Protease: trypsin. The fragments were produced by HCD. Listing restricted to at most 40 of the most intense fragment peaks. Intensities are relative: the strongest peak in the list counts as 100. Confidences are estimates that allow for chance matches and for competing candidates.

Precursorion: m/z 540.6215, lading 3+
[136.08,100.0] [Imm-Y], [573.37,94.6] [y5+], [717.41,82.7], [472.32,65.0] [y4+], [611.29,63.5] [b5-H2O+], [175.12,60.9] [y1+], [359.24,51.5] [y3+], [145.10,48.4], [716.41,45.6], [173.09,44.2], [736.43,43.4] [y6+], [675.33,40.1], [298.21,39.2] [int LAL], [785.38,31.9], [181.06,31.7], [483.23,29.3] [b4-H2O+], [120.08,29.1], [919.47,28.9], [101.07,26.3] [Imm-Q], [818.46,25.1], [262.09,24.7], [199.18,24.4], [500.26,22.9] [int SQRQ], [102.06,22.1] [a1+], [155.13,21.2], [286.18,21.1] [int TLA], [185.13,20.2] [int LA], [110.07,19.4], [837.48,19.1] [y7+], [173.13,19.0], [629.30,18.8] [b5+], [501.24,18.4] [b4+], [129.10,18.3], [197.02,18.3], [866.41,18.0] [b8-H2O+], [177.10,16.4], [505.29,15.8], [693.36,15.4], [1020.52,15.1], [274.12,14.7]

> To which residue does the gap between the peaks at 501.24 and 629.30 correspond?
With a residue mass of 128.06, glutamine (Q) matches the gap of 128.06.

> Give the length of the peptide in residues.
14 residues in total.

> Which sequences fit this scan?
ESQRQPGTYTLALR
Estimated probability: 99%

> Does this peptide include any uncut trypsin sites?
1, after R4.

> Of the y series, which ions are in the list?
y1, y3, y4, y5, y6 and y7.

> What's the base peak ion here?
m/z 136.08 is Imm-Y: the immonium ion of tyrosine.